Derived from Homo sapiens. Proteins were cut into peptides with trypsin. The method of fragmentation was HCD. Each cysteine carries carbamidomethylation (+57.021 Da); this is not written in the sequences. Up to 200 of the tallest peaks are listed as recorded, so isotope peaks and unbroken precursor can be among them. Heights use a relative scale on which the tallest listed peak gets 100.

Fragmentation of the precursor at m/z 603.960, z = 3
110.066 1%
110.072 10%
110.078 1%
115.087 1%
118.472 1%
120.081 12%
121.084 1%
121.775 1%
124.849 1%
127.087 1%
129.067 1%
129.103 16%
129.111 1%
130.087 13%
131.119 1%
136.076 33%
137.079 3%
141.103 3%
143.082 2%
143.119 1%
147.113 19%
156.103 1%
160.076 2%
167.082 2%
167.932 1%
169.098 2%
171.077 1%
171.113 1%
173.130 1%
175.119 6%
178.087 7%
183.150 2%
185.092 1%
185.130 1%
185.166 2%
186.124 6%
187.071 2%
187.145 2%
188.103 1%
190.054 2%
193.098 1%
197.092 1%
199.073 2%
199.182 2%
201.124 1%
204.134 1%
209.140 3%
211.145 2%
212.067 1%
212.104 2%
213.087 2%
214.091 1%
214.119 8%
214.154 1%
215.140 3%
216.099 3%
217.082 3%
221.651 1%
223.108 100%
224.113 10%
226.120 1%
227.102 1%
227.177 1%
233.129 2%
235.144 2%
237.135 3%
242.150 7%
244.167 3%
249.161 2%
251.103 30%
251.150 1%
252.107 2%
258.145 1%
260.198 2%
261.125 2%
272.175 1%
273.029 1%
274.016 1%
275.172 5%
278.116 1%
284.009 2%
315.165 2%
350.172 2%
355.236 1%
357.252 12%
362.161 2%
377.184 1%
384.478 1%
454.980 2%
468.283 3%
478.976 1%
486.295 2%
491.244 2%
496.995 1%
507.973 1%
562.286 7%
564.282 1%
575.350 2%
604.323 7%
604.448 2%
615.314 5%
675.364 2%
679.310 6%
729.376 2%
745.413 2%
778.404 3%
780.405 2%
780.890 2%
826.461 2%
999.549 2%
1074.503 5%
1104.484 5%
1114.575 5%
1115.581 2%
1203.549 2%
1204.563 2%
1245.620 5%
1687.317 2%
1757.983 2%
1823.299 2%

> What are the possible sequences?
SYVNTMDLERDEPLK
Certainty: almost certain

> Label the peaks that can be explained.
147.113 y1
260.198 y2
357.252 y3
486.295 y4
999.549 y8
1114.575 y9
1245.620 y10
251.103 b2
350.172 b3
129.103 y1-H2O
130.087 y1-NH3
468.283 y4-H2O
223.108 a2
183.150 PL-CO internal
186.124 VN-CO internal
188.103 NT-CO internal
211.145 PL internal
214.119 VN internal
216.099 NT internal
227.102 EP internal
315.165 VNT internal
377.184 YVN internal
136.076 immonium Y
137.079 immonium Y M+1
224.113 a2 M+1
252.107 b2 M+1
1115.581 y9 M+1

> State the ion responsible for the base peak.
The peak at m/z 223.108 is assigned to a2, which represents the first 2 residues (SY), charge 1+, minus CO.

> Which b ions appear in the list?
b2 and b3.